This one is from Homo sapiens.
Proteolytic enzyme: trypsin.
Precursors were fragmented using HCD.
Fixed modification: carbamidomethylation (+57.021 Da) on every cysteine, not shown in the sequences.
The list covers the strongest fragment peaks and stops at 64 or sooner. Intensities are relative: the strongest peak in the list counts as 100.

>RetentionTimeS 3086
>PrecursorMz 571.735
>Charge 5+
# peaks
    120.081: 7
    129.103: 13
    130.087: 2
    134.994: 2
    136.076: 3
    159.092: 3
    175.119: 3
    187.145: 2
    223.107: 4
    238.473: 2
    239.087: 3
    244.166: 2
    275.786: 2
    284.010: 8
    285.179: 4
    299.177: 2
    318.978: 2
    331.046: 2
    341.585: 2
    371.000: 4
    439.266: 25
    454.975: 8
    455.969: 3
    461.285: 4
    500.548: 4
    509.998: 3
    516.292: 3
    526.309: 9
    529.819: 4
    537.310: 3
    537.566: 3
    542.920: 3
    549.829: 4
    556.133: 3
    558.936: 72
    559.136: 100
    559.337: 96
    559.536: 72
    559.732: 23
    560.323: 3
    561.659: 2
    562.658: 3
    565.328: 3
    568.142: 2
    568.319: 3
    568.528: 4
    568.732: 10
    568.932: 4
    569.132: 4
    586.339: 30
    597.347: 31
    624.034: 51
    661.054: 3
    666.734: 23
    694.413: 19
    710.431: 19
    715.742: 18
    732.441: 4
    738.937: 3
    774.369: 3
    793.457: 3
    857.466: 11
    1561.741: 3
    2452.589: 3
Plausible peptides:
1) IRANAALM(ox)KLAQLETRIMNRKLQR 0.90
Modified residues: oxidation on M8
Elemental formula: C121H220N42O33S2
Monoisotopic mass: 2853.6269 Da
Bonds covered: 10 of 23
Protein: Uncharacterized protein C19orf44 (C19orf44, Q9H6X5)
Location: 88-111
Taxon: Homo sapiens
Observed mass: 2853.639 Da
Fragment annotation: {"y1": 175.119, "b6^2": 299.177, "y10^3": 439.266, "b5": 526.309, "y8^2": 529.819, "b10^2": 549.829, "p-CH4SO^5": 558.936, "p-CH4SO^5 isotope": 559.136, "p-CH4SO^5 2nd isotope": 559.337, "p-CH4SO^5 3rd isotope": 559.536, "y13^3": 562.658, "y14^3": 586.339, "b6": 597.347, "y15^3": 624.034, "y16^3": 666.734, "b7": 710.431, "y17^3": 715.742, "b8": 857.466}